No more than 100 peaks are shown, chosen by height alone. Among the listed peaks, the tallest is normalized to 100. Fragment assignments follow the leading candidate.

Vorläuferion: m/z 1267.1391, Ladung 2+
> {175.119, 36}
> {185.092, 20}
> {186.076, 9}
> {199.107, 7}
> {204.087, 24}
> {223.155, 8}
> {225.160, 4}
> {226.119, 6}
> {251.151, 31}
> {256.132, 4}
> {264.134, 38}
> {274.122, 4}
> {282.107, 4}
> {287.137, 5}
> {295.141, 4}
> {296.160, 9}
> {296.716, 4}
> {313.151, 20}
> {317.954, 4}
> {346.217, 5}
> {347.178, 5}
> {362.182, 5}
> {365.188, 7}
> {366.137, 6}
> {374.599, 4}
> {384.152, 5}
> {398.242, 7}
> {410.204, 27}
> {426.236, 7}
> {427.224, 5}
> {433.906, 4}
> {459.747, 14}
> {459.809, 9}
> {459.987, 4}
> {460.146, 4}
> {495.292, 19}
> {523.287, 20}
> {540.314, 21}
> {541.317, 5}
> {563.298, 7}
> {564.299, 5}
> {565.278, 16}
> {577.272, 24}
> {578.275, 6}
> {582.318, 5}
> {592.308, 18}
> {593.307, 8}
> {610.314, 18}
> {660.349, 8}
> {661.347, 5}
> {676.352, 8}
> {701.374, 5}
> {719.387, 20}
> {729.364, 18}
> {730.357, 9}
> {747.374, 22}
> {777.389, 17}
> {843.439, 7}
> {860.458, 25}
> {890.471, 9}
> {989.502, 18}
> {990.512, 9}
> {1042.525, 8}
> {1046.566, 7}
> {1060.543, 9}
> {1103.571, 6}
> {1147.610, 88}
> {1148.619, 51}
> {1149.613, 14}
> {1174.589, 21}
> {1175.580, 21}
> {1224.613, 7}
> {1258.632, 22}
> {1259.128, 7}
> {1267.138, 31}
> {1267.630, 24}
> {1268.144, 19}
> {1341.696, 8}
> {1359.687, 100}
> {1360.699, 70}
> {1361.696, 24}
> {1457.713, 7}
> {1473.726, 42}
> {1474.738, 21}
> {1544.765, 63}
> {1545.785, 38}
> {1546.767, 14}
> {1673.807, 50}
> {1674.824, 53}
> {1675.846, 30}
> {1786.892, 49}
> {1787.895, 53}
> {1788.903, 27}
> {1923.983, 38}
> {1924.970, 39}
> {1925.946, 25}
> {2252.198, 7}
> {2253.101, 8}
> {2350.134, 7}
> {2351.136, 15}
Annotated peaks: y1 +R = 175.119, y4 +SWE = 577.272, y6 +TV = 777.389, y7 +L = 890.471, y9 +GV = 1046.566, y10 +T = 1147.610, y12 +PD = 1359.687, y13 +N = 1473.726, y14 +A = 1544.765, y15 +E = 1673.807, y16 +L = 1786.892, b2 +SP = 185.092, b6 = 610.314, b7 +H = 747.374, b8 +L = 860.458, b9 +E = 989.502, b10 +A = 1060.543, b11 +N = 1174.589, y2-NH3 = 287.137, y12-H2O = 1341.696, b3-H2O = 264.134, b4-H2O = 365.188, b6-H2O = 592.308, b7-H2O = 729.364, b7-NH3 = 730.357, b8-NH3 = 843.439, b10-H2O = 1042.525, a7 = 719.387, parent-NH3^2+ = 1258.632, parent^2+ = 1267.138, internal PT = 199.107, internal LH-CO = 223.155, internal LH = 251.151, internal PTN-H2O = 295.141, internal PPT = 296.160, internal PTN = 313.151, internal PPTN = 410.204, internal PTNL = 426.236, internal PPTNL = 523.287, internal PPTNLH = 660.349, y4 iso1 = 578.275, b6-H2O iso1 = 593.307, internal PPTNLH iso1 = 661.347, b9 iso1 = 990.512, y10 iso1 = 1148.619, y10 iso2 = 1149.613, parent-NH3^2+ iso1 = 1259.128, parent^2+ iso1 = 1267.630, y12 iso1 = 1360.699, y12 iso2 = 1361.696, y13 iso1 = 1474.738, y15 iso1 = 1674.824, y16 iso1 = 1787.895, y16 iso2 = 1788.903
Interpretation: SPPTNLHLEANPDTGVLTVSWER (confidence 99%)
Modified residues: none | Formula: C111H173N31O37 | Calculated mass: 2532.2609 Da | Precursor mass error: +1.1 ppm | Explained intensity: 72% | Protein: Fibronectin (FN1, P02751) | Position in protein: 1175-1197 | Neutral mass: 2532.264 Da

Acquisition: The sample was taken from Homo sapiens. Recorded for this sample: health: Merkel cell carcinoma; material: extracellular vesicles (exosomes) from cell culture; strain: MCC13. The technique used to fragment the peptides was HCD.